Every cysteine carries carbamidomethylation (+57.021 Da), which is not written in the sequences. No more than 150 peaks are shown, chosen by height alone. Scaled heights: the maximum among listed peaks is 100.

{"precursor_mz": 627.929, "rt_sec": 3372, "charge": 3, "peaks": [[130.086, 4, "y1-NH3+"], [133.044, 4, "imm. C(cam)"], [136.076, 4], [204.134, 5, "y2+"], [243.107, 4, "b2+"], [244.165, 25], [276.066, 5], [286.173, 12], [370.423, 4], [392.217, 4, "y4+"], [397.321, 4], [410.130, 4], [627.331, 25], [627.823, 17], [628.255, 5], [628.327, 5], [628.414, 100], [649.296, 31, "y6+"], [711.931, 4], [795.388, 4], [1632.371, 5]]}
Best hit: NQDGAASVSDCQPCSTGK (toss-up, 60%)
Neutral mass: 1880.765 Da

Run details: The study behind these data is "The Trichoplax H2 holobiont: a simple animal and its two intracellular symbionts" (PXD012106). The specimen is from Trichoplax sp. H2. Sample conditions: material: whole animals. The protease here was trypsin. Peptides were fragmented with HCD and the spectra were recorded on Q Exactive.